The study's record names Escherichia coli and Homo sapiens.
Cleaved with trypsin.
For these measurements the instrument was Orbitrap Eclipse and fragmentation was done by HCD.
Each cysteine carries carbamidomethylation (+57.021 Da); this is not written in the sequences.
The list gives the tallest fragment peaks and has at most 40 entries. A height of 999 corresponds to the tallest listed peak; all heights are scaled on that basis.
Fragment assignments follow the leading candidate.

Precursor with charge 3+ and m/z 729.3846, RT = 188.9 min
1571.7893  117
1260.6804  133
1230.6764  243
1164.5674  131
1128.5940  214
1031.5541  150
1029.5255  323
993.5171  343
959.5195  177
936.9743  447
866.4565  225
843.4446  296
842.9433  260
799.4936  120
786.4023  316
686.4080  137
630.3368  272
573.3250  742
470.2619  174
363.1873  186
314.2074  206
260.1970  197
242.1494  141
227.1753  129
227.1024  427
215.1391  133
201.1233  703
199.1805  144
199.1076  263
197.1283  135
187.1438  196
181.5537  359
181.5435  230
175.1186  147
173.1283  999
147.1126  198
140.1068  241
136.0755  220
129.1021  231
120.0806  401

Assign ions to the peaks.
147.11 = y1; 260.20 = y2; 866.46 = y7; 1029.53 = y8; 1128.59 = y9; 1571.79 = y13; 786.40 = y13++; 842.94 = y14++; 936.97 = y16++; 993.52 = y17++; 201.12 = b2; 314.21 = b3; 129.10 = y1-H2O; 173.13 = a2; 199.18 = internal LL-CO; 227.18 = internal LL; 242.15 = internal LQ; 120.08 = imm F; 136.08 = imm Y; 843.44 = y14++ 13C

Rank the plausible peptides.
SLLGMLSDLQVYKDSFELK
ID confidence: 99%

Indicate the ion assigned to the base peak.
The peak at m/z 173.1283 is assigned to a2, which represents the first 2 residues (SL), charge 1+, minus CO.

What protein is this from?
Cullin-4A (CUL4A, Q13619, Homo sapiens), residues 216 to 234.

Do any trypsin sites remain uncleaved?
Cleavage was missed after K13, for a total of 1.

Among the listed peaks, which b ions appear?
b2 and b3.